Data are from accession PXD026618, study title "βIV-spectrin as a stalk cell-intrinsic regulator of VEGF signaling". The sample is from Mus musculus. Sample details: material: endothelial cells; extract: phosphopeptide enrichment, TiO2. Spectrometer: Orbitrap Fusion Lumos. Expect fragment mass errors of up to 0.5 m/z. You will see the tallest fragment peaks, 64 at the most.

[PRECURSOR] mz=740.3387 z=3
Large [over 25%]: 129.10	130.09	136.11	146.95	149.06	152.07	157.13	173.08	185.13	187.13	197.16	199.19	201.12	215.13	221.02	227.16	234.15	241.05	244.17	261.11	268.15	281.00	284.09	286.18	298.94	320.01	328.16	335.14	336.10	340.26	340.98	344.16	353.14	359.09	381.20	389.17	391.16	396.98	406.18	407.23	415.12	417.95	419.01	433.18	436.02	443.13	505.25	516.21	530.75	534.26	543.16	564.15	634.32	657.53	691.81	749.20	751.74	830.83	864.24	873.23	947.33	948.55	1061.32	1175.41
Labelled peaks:
  146.95 y1 +K
  234.15 y2 +S
  335.14 y3 +T
  406.18 y4 +A
  505.25 y5 +V
  634.32 y6 +E
  749.20 y7 +D
  864.24 y8 +D
  751.74 y13 2+
  185.13 b2 +LA
  286.18 b3 +T
  129.10 y1-H2O
  268.15 b3-H2O
  157.13 a2
Candidate peptides:
1. LATLFGDVEDLT(+79.97)DDEVATSK - almost certain, 98%
Modifications: phosphorylation on T12
Mass error: +0.6 ppm
Matched intensity: 25%
Backbone bonds with an ion: 11 of 19
Protein match: Protein MCM10 homolog (Mcm10, Q0VBD2)
Residues: 74-93
Measured neutral mass: 2217.994 Da
Order not fixed by the main ion series: L1-A2, L4-D7, V8-T12